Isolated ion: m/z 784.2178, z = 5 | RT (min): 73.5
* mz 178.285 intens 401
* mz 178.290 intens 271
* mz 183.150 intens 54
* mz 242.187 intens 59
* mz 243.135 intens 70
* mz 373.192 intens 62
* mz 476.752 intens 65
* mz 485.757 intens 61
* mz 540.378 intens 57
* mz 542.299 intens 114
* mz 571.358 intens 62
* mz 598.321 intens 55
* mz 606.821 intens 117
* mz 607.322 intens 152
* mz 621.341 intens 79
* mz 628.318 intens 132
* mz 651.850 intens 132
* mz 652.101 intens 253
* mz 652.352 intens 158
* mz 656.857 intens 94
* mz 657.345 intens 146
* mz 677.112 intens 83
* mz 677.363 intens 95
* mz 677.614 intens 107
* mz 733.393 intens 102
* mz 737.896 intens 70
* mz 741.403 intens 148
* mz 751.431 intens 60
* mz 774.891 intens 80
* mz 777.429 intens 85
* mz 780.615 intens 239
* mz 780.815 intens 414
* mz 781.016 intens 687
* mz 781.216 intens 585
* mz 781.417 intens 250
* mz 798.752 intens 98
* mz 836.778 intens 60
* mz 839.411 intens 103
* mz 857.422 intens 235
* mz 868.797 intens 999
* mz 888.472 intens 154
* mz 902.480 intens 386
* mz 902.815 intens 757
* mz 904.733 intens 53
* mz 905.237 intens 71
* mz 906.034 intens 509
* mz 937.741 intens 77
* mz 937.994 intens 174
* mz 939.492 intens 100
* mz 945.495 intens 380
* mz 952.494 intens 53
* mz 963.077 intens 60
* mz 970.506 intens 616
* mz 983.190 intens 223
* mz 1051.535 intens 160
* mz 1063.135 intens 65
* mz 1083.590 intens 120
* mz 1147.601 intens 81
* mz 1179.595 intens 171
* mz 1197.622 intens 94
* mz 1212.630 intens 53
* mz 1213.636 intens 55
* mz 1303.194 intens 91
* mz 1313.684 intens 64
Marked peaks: 868.797 y23^3 | 902.815 y24^3+i | 781.016 p-17^5+i | 970.506 b10 | 781.216 p-17^5+2i | 780.815 p-17^5 | 902.480 y24^3 | 945.495 y25^3 | 781.417 p-17^5+3i | 780.615 p-18^5 | 857.422 b9 | 983.190 y26^3 | 1179.595 y10 | 1051.535 y9 | 888.472 y8 | 607.322 b12^2+i | 741.403 y7 | 657.345 b13^2 | 628.318 y6 | 1083.590 b11 | 606.821 b12^2 | 542.299 b11^2 | 839.411 b9-18 | 798.752 y21^3 | 1197.622 y21^2 | 243.135 int IE | 476.752 b10-18^2 | 1313.684 b13 | 373.192 b4 | 485.757 b10^2 | 1213.636 b12+i | 952.494 b10-18 | 1212.630 b12
First choice: GLMAKPDGSIIETPITANFREGLNVLQYFISTHGAR
Confidence: high
Alternative assignments: none
Calculated monoisotopic mass: 3916.0305 Da | Matched intensity: 68% | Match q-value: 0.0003 | Protein's organism: Escherichia coli | Order not fixed by the main ion series: G1-A4, K5-S9, P14-I15, T16-L26, S31-R36

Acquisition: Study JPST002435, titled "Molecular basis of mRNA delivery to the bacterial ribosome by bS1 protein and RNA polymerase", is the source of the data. Sample: Escherichia coli. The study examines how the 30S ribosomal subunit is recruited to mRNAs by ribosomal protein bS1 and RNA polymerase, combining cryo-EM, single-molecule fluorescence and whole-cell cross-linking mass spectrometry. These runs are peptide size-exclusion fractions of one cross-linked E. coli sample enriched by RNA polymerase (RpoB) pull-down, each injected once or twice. Sample conditions: fraction: peptide SEC fraction 5. Digestion protease: trypsin. Acquired on Orbitrap Fusion Lumos with HCD.